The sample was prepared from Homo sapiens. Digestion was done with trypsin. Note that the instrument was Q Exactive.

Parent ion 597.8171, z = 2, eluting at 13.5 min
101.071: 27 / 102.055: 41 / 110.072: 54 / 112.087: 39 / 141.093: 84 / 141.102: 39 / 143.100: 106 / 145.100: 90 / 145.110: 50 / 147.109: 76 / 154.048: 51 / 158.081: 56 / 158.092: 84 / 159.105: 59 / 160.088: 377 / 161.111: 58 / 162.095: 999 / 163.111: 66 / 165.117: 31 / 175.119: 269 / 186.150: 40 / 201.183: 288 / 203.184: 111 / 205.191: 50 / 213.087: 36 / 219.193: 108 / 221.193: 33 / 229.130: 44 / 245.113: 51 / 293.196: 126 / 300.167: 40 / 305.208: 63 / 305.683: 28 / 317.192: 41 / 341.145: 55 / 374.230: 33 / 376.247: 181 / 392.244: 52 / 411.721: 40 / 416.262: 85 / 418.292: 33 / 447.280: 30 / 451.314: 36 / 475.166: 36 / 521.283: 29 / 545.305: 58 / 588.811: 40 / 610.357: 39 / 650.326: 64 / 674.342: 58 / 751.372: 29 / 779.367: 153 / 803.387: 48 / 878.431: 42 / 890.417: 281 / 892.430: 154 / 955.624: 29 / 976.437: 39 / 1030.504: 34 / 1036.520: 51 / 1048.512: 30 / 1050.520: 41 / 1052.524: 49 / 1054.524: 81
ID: [iTRAQ8plex]-SEEEVAAR, 0.99
Monoisotopic mass: 1193.6195 Da; Precursor mass error: +0.1 ppm; Bonds covered: 6 of 7; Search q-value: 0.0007; From protein: Lactotransferrin (LTF, P02788); Taxon: Homo sapiens; Neutral mass: 1193.620 Da; Residues the ladder does not order: none
Matched peaks:
175.119 y1
779.367 b4
416.262 y4
158.092 y1-NH3
650.326 b3
545.305 y5
674.342 y6
392.244 b1
803.387 y7
229.130 y2-NH3
878.431 b5
102.055 imm. E
317.192 y3
588.811 prec-H2O^2
300.167 y3-NH3
112.087 imm. R-NH3
521.283 b2
751.372 a4